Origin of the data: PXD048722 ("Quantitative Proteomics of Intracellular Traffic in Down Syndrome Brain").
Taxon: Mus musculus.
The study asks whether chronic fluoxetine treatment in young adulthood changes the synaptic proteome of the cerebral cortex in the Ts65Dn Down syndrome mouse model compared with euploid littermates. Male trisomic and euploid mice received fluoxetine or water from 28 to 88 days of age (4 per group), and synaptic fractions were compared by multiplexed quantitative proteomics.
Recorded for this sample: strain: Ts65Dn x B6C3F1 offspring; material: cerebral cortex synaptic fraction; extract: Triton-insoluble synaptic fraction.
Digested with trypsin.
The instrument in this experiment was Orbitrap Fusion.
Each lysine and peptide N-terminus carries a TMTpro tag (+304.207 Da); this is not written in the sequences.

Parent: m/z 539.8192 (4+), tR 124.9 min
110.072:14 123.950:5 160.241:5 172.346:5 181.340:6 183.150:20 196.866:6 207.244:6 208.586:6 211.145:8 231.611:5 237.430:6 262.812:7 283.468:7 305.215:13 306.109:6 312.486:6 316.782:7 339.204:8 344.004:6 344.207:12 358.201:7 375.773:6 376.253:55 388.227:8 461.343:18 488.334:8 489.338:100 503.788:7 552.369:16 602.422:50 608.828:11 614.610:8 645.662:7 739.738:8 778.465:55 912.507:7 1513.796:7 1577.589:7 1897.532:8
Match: ALIPLQTEAHPETK [0.90]
Mods: only the fixed ones | Elemental formula: C85[13C]14H164N20[15N]4O28 | Precursor error: -1.0 ppm | Bond coverage: 6 of 13 | Source protein: Leucine-rich repeat-containing protein 7 (Lrrc7, Q80TE7) | Protein's organism: Mus musculus | Measured neutral mass: 2155.248 Da
Assignments: 110.072 -> immonium H; 183.150 -> int. IP-CO; 211.145 -> int. IP; 305.215 -> intact tag; 339.204 -> int. PLQ; 376.253 -> b1; 461.343 -> a2; 489.338 -> b2; 552.369 -> y2; 602.422 -> b3; 608.828 -> y8++; 778.465 -> y4